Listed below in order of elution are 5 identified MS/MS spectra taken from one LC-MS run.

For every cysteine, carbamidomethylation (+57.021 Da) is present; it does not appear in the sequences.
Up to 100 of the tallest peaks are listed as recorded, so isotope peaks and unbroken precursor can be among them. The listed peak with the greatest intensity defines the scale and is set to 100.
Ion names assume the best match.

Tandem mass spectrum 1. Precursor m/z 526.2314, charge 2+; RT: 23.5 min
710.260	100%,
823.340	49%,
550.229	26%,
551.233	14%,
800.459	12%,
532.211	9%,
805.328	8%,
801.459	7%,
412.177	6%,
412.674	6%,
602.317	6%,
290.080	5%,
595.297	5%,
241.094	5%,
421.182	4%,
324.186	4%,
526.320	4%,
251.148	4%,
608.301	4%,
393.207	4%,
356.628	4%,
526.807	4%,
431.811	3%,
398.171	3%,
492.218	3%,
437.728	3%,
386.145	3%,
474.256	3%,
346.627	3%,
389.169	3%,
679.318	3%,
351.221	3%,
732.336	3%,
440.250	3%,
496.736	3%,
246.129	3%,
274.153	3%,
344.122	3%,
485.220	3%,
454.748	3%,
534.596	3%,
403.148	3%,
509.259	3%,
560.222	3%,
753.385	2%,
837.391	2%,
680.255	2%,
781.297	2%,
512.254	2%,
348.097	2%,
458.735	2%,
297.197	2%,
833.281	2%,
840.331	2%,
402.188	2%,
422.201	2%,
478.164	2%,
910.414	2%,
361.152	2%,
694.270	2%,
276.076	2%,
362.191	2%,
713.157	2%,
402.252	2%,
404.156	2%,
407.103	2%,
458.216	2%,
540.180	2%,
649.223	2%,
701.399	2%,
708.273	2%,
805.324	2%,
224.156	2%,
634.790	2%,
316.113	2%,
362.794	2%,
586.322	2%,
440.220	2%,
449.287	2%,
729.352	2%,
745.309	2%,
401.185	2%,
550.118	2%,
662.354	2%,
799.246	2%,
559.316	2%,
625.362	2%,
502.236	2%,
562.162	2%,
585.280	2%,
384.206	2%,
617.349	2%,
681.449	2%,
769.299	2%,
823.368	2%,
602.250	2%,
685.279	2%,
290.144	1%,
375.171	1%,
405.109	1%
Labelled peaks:
m/z 290.144: y2 +DR
m/z 421.182: y3 +M
m/z 550.229: y4 +E
m/z 710.260: y5 +C
m/z 823.340: y6 +L
m/z 412.177: y6++
m/z 502.236: b4
m/z 404.156: y3-NH3
m/z 532.211: y4-H2O
m/z 346.627: y5-H2O++
m/z 805.328: y6-H2O
m/z 324.186: b3-H2O
m/z 290.080: int. CE
m/z 412.674: y6++ isotope
m/z 551.233: y4 isotope
Hits:
* EVLCEMDR, near certain, 99%
Modifications: only the fixed ones
Formula: C41H70N12O16S2
Monoisotopic mass: 1050.4474 Da
Intensity explained: 52%
Species: Caulobacter vibrioides

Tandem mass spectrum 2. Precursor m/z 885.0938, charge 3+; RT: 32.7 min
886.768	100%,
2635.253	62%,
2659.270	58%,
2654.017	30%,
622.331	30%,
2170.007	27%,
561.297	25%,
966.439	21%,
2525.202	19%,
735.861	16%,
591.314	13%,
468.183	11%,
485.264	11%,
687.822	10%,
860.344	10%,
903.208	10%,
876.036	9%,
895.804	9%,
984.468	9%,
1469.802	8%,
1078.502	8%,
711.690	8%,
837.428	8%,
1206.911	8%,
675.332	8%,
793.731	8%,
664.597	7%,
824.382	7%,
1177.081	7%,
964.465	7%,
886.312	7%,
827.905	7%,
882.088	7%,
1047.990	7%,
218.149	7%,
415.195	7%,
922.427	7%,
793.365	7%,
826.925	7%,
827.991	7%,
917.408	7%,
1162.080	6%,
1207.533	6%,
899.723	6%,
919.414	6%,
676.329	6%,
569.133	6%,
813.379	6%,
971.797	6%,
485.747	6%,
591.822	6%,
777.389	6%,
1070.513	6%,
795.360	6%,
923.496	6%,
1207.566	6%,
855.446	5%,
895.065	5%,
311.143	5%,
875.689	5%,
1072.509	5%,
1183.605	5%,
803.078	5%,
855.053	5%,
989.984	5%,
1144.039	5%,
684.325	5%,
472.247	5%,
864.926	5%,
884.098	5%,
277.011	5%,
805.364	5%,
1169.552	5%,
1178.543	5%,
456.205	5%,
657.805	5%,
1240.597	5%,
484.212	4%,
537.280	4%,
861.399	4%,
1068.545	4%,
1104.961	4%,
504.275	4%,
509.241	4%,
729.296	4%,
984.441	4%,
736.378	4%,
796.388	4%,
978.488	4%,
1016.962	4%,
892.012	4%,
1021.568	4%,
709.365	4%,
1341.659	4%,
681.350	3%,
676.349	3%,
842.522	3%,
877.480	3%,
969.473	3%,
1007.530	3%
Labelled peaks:
m/z 504.275: y4
m/z 561.297: y5 +G
m/z 675.332: y6 +N
m/z 1070.513: y10
m/z 1183.605: y11 +L
m/z 793.365: y14++ +ICE
m/z 2525.202: y23
m/z 485.264: b5
m/z 622.331: b6 +H
m/z 709.365: b7 +S
m/z 969.473: b9 +PY
m/z 1068.545: b10 +V
m/z 591.314: b11++ +I
m/z 1341.659: b12 +C
m/z 735.861: b13++ +E
m/z 989.984: b18++
m/z 795.360: y7-NH3
m/z 966.439: y9-NH3
m/z 964.465: y17-NH3++
m/z 1169.552: y21-NH3++
m/z 826.925: b15-H2O++
Hits:
* KIGADHSPYVICELSGNHNGSLER, near certain, 99%
Modifications: only the fixed ones
Formula: C112H177N35O38S
Monoisotopic mass: 2652.2714 Da
Intensity explained: 23%
Species: Caulobacter vibrioides

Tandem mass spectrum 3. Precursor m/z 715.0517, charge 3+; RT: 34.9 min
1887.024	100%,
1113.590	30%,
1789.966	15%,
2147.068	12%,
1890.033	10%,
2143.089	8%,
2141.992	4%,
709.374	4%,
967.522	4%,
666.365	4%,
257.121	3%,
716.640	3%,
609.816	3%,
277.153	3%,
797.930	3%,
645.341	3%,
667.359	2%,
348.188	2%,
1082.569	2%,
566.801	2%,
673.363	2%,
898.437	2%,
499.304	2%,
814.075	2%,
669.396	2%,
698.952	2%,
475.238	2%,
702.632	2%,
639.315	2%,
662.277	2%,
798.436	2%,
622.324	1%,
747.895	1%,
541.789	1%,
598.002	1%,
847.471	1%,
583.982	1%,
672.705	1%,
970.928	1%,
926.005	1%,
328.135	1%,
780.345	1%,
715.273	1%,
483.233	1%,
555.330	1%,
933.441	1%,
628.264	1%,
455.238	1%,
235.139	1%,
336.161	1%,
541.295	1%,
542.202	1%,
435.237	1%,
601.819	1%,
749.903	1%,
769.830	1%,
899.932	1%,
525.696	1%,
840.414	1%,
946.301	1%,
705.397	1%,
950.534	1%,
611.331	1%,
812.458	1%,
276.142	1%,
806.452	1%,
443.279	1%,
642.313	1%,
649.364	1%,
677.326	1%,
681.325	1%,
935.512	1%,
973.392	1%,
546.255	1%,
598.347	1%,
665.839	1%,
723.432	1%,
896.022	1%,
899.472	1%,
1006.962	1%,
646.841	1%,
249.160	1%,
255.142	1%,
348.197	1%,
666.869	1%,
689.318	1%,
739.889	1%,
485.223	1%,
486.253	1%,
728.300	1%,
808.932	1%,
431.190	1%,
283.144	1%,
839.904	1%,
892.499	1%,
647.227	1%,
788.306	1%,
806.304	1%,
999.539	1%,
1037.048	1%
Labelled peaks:
m/z 499.304: y5
m/z 669.396: y7 +AV
m/z 967.522: y11
m/z 541.295: y13++ +GG
m/z 609.816: y14++ +H
m/z 666.365: y15++ +L
m/z 747.895: y16++ +Y
m/z 1789.966: y19 +PVV
m/z 1887.024: y20 +P
m/z 257.121: b3 +AGQ
m/z 649.364: b7
m/z 665.839: b14++
m/z 255.142: y2-NH3
m/z 935.512: y20-NH3++
m/z 999.539: y21-NH3++
m/z 336.161: b4-H2O
m/z 709.374: p-NH3+++
m/z 249.160: int. YL-CO
m/z 277.153: int. YL
m/z 666.869: y15++ isotope
Hits:
* AGQPPVVYLHGGPGGSAVGGLPR, very likely, 90%
Modifications: none
Formula: C96H151N29O27
Monoisotopic mass: 2142.1334 Da
Intensity explained: 48%
Species: Caulobacter vibrioides

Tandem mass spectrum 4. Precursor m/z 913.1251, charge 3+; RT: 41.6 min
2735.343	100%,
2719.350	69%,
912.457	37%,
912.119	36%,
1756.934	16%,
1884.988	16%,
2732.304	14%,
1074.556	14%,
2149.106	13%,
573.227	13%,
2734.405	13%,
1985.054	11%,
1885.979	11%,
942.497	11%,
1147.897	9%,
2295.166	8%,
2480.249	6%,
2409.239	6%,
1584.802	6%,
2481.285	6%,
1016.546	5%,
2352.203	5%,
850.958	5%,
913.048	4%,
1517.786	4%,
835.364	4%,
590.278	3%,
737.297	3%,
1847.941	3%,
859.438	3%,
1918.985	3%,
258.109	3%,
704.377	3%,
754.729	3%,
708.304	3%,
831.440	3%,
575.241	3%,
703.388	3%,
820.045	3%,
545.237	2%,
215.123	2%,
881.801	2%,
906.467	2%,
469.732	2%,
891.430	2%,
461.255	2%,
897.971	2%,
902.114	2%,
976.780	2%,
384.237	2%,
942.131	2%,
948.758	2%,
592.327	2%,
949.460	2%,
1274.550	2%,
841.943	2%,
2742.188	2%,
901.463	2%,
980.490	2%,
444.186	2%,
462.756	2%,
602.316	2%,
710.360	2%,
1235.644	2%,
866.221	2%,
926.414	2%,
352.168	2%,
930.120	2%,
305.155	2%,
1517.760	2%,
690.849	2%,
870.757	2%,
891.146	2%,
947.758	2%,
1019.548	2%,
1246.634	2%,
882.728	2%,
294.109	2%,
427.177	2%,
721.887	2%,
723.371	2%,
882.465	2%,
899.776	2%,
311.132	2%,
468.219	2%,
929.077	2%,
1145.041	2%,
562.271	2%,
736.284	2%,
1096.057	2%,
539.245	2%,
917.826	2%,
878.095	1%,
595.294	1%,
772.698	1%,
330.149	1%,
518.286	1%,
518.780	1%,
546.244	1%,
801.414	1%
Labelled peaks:
m/z 592.327: y10++
m/z 723.371: y12++ +FD
m/z 1756.934: y15 +PTI
m/z 1985.054: y17 +VE
m/z 1074.556: y18++ +Y
m/z 2295.166: y19 +F
m/z 2352.203: y20 +G
m/z 2409.239: y21 +G
m/z 2480.249: y22 +A
m/z 258.109: b2 +QE
m/z 311.132: b3-H2O
m/z 573.227: b6-NH3
m/z 736.284: b7-NH3
m/z 835.364: b8-NH3
Hits:
* QEAGGFYVEPTIFDQVRPDQTLAR, very likely, 90%
Modifications: none
Formula: C122H185N33O39
Monoisotopic mass: 2736.3507 Da
Intensity explained: 16%
Species: Caulobacter vibrioides

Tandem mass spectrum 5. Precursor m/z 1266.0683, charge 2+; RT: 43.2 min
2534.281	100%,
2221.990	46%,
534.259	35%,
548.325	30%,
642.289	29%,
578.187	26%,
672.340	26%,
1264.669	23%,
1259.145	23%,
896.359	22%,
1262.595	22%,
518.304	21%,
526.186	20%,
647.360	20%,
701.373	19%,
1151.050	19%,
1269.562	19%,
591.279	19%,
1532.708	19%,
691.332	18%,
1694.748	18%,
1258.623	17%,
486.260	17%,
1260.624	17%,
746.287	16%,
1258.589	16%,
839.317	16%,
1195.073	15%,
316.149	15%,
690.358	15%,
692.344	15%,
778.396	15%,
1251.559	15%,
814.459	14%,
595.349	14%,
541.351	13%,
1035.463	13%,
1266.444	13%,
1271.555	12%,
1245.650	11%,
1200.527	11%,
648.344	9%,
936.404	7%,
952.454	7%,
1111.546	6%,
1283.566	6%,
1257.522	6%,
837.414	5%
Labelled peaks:
m/z 518.304: y4
m/z 647.360: y5 +E
m/z 778.396: y6 +M
m/z 1262.595: y11
m/z 1694.748: y15
m/z 1035.463: y18++ +EVF
m/z 591.279: b6
m/z 690.358: b7 +V
m/z 837.414: b8 +F
m/z 1269.562: b12
m/z 672.340: b7-H2O
m/z 1251.559: b12-H2O
m/z 316.149: int. SEV
Hits:
* VGFASEVFNCSAPDTGNMEVLMR, very likely, 90%
Modifications: only the fixed ones
Formula: C107H167N29O36S3
Monoisotopic mass: 2530.1291 Da
Intensity explained: 24%
Species: Caulobacter vibrioides

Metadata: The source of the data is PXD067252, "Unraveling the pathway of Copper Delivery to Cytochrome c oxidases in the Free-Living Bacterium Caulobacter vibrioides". The sample material stems from Caulobacter vibrioides NA1000. The sample: strain: NA1000; material: whole cells. Digested with trypsin. Note that the instrument was timsTOF Pro.